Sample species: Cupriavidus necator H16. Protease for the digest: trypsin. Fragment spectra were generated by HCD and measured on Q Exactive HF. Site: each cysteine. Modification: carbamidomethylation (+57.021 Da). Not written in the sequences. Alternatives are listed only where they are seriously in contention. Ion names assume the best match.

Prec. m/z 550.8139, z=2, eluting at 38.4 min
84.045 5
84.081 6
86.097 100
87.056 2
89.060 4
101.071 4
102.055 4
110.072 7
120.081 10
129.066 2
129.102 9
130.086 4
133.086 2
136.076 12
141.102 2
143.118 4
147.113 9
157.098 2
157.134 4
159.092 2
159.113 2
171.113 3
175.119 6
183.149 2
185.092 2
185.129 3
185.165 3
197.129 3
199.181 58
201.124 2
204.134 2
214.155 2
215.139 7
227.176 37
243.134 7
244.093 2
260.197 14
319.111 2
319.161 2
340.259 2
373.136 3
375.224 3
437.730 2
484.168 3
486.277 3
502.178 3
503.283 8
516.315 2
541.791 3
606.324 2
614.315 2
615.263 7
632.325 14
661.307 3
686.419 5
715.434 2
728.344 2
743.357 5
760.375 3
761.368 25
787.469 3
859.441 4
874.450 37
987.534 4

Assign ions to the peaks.
147.113 is y1, 260.197 is y2, 375.224 is y3, 503.283 is y5, 632.325 is y6, 761.368 is y7, 874.450 is y8, 437.730 is y8^2+, 987.534 is y9, 227.176 is b2, 340.259 is b3, 129.102 is y1-18, 130.086 is y1-17, 614.315 is y6-18, 743.357 is y7-18, 199.181 is a2, 101.071 is int GA-28, 129.066 is int GA, 215.139 is int IE-28, 243.134 is int IE, 244.093 is int GAD, 373.136 is int EGAD, 84.045 is E-18 immonium, 84.081 is K-17 immonium, 86.097 is L/I immonium, 102.055 is E immonium

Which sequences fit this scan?
LLIEEGADIK
Probability correct: 0.99

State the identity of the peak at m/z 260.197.
The peak at m/z 260.197 is the ion y2, which here means the last 2 residues (IK), charge 1+.

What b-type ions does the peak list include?
b2 and b3.

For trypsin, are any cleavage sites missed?
No missed sites.

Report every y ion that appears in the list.
y1, y2, y3, y5, y6, y7, y8 and y9.